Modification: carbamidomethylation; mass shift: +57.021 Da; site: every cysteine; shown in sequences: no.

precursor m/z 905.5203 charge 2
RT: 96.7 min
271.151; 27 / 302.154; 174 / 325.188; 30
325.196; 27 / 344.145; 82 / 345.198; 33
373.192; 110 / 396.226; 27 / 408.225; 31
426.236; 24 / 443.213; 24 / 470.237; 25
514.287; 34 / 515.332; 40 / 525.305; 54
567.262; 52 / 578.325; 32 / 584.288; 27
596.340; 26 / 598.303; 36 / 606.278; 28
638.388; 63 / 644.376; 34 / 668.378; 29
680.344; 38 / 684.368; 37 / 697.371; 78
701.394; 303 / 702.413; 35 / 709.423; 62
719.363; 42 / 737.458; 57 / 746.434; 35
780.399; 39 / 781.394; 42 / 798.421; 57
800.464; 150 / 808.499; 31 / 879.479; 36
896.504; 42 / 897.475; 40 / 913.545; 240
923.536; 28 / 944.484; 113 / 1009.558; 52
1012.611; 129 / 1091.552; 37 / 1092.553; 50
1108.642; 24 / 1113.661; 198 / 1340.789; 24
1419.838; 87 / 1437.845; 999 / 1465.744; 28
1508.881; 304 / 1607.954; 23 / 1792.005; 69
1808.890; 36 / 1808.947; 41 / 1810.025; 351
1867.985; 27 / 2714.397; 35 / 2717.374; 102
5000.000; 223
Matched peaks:
1437.845 y14
1810.025 p
1508.881 y15
701.394 y7
913.545 y9
1113.661 y11
302.154 b3
800.464 y8
1012.611 y10
373.192 b4
1419.838 y14-H2O
697.371 b7
638.388 int(PNLTVL)
798.421 b8
525.305 int(PNLTV)
567.262 b6-NH3
896.504 p-H2O++
781.394 b8-NH3
515.332 y5
780.399 b8-H2O
680.344 b7-NH3
684.368 y7-NH3
879.479 b9-H2O
746.434 y15-NH3++
644.376 y6
345.198 a4
325.188 int(PNL)
584.288 b6
396.226 int(APNL)
426.236 int(PNLT)
1340.789 y13
1607.954 y16
Candidates:
* MAVAPNLTVLVGELVGAR	99%
Modifications: none; Calculated mass: 1809.0182 Da; Share of listed intensity explained: 72%; Cleavages seen: 12 of 17; Measured neutral mass: 1809.026 Da

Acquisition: The origin of the sample is Adineta vaga. Digestion: trypsin. Measured on timsTOF Pro.